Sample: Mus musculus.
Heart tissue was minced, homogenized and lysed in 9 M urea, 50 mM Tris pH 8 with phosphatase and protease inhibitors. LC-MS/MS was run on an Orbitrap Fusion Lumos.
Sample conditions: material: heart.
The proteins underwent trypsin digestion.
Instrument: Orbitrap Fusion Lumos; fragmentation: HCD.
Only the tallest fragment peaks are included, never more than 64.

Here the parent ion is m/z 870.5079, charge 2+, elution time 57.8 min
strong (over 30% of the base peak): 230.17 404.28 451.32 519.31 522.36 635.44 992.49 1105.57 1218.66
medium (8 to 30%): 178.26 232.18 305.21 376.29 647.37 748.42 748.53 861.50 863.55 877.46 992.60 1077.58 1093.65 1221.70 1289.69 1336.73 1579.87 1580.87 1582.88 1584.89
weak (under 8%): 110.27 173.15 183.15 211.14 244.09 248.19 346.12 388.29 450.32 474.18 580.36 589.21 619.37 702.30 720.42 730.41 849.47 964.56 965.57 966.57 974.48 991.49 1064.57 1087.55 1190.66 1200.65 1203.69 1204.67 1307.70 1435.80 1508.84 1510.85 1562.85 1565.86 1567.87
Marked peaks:
  451.32 y1+
  522.36 y2+
  635.44 y3+
  748.53 y4+
  863.55 y5+
  992.60 y6+
  1093.65 y7+
  1221.70 y8+
  1336.73 y9+
  404.28 b1+
  519.31 b2+
  647.37 b3+
  748.42 b4+
  877.46 b5+
  992.49 b6+
  1105.57 b7+
  1218.66 b8+
  1289.69 b9+
  1203.69 y8-H2O+
  1204.67 y8-NH3+
  730.41 b4-H2O+
  974.48 b6-H2O+
  1087.55 b7-H2O+
  1200.65 b8-H2O+
  376.29 a1+
  619.37 a3+
  720.42 a4+
  849.47 a5+
  1077.58 a7+
  1190.66 a8+
  861.50 prec-H2O++
  244.09 int DQ
  346.12 int TED
  474.18 int DQTE
  305.21 intact tag
Peptide call: [TMTpro]-VDQTEDILAK[TMTpro]
P(correct): 0.99
PTMs: a TMTpro tag on the N-terminus and a TMTpro tag on K10; Calculated monoisotopic mass: 1738.9962 Da; Precursor error: +2.9 ppm; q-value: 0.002; From protein: Hydroxyacyl-coenzyme A dehydrogenase, mitochondrial (Hadh, Q61425); Taxon: Mus musculus; Residues the ladder does not order: none